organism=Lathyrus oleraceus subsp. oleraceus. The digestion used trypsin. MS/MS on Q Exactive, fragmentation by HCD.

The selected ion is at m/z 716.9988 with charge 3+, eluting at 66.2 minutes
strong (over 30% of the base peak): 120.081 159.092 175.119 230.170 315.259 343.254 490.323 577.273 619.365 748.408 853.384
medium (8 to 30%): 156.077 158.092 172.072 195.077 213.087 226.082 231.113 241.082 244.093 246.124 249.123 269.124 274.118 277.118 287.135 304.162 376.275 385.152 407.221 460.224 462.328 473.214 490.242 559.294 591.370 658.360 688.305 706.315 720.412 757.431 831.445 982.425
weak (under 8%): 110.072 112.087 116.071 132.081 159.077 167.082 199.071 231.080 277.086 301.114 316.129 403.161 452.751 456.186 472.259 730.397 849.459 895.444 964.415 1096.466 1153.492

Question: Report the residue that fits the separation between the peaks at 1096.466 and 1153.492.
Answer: The residue mass of glycine (G) is 57.021, which matches the gap of 57.026.

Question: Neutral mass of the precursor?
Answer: Applying (m/z − 1.00728) × 3 yields 2147.975 Da.

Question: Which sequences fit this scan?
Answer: (+229.16)-LFEEM(+15.99)TGNEFESWER
Confidence in the match: 0.99

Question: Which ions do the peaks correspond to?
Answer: 175.119 (y1+), 304.162 (y2+), 490.242 (y3+), 577.273 (y4+), 706.315 (y5+), 853.384 (y6+), 982.425 (y7+), 1096.466 (y8+), 1153.492 (y9+), 343.254 (b1+), 490.323 (b2+), 619.365 (b3+), 748.408 (b4+), 895.444 (b5+), 158.092 (y1-NH3+), 287.135 (y2-NH3+), 473.214 (y3-NH3+), 688.305 (y5-H2O+), 964.415 (y7-H2O+), 730.397 (b4-H2O+), 831.445 (b5-CH4SO+), 315.259 (a1+), 462.328 (a2+), 591.370 (a3+), 720.412 (a4+), 159.077 (internal-TG), 172.072 (internal-GN), 226.082 (internal-NE-H2O), 244.093 (internal-NE), 246.124 (internal-SW-CO), 249.123 (internal-FE-CO), 274.118 (internal-SW), 277.086 (internal-EM(+15.99)), 277.118 (internal-FE), 301.114 (internal-GNE), 316.129 (internal-WE), 385.152 (internal-ESW-H2O), 403.161 (internal-ESW), 112.087 (imm R-NH3), 120.081 (imm F), 159.092 (imm W), 230.170 (whole tag)

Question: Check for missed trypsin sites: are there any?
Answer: Zero missed sites.

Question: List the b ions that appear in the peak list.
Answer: b1, b2, b3, b4 and b5.